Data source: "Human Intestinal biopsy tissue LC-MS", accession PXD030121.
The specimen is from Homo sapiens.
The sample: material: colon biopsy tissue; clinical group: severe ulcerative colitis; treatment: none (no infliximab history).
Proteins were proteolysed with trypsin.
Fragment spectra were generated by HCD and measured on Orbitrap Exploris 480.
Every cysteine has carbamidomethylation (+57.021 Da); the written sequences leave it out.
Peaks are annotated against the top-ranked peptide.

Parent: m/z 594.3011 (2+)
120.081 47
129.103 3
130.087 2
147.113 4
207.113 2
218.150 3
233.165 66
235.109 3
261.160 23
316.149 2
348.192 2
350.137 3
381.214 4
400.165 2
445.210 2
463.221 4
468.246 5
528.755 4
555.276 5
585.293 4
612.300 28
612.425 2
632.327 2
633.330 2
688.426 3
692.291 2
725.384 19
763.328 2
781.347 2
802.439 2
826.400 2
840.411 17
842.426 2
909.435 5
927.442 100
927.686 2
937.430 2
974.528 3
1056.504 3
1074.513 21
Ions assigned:
- 147.113: y1 +K
- 218.150: y2 +A
- 381.214: y3 +Y
- 468.246: y4 +S
- 555.276: y5 +S
- 612.300: y6 +G
- 725.384: y7 +L
- 840.411: y8 +D
- 927.442: y9 +S
- 1074.513: y10 +F
- 261.160: b2 +LF
- 348.192: b3 +S
- 463.221: b4 +D
- 633.330: b6 +LG
- 129.103: y1-H2O
- 130.087: y1-NH3
- 909.435: y9-H2O
- 1056.504: y10-H2O
- 528.755: y10-H2O^2+
- 445.210: b4-H2O
- 233.165: a2
- 585.293: parent-H2O^2+
- 207.113: int(FS-CO)
- 235.109: int(FS)
- 316.149: int(SDL)
- 350.137: int(FSD)
- 120.081: F immonium
Interpretation: LFSDLGSSYAK
Conf.: 99%
Calculated mass: 1186.5870 Da
Precursor error: +0.5 ppm
Matched intensity: 94%
Source protein: Protein FAM3D (FAM3D, Q96BQ1)
Residues: 161-171
Protein's organism: Homo sapiens
Precursor neutral mass: 1186.588 Da
Residues the ladder does not order: none